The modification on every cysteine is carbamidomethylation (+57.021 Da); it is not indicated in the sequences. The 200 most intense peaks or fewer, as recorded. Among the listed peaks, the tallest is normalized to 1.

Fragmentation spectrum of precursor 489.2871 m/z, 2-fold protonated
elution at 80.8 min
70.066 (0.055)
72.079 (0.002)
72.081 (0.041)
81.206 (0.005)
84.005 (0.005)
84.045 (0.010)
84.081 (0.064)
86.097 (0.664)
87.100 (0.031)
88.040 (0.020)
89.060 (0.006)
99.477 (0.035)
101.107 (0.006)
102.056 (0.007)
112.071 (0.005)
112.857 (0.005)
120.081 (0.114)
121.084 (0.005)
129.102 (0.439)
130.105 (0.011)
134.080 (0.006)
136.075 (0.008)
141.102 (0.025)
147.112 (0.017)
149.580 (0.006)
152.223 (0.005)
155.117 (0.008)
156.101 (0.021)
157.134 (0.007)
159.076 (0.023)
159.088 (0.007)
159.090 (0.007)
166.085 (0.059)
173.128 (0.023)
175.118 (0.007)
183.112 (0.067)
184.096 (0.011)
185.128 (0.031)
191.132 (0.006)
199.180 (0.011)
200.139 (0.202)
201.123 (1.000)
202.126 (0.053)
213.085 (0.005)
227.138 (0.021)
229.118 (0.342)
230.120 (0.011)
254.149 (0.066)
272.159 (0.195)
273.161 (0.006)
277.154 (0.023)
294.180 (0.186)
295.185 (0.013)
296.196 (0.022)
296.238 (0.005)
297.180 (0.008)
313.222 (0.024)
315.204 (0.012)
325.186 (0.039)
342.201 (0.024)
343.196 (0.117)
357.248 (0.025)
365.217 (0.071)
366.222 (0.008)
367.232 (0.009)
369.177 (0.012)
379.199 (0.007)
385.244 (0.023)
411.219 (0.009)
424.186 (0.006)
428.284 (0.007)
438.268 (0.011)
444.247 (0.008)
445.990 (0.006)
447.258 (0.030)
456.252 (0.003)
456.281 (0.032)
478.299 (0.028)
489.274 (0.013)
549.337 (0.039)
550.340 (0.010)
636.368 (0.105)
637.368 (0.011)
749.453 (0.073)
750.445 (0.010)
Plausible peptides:
1. DLLSALAKF (99%)
Elemental formula: C46H76N10O13
Matched intensity: 76%
Bond coverage: 7 of 8
Protein match: Replication protein A subunit (PTTT1_LOCUS14788, A0A8J9TIH4)
Position in protein: 487-495
Organism: Phaeodactylum tricornutum
Observed mass: 976.560 Da
Order not fixed by the main ion series: D1-L2
Explained peaks: immonium K-NH3 84.081, immonium L/I 86.097, immonium L/I 13C 87.100, a1+ 88.040, immonium K 101.107, immonium F 120.081, immonium F 13C 121.084, int AL-CO 157.134, int SA 159.076, y1+ 166.085, int AL 185.128, int AK 200.139, a2+ 201.123, a2+ 13C 202.126, b2+ 229.118, b2+ 13C 230.120, int LSA-H2O 254.149, int LSA 272.159, int LSA 13C 273.161, y2-NH3+ 277.154, y2+ 294.180, y2+ 13C 295.185, int LAK 313.222, b3+ 342.201, int SALA 343.196, y3+ 365.217, y3+ 13C 366.222, int LLSA 385.244, b4-H2O+ 411.219, y4+ 478.299, y5+ 549.337, y5+ 13C 550.340, y6+ 636.368, y6+ 13C 637.368, y7+ 749.453

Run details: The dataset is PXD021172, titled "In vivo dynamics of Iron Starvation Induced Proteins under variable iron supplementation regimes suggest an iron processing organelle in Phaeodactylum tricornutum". The analysed material came from Phaeodactylum tricornutum. Digestion was done with trypsin. The instrument was Q Exactive Plus.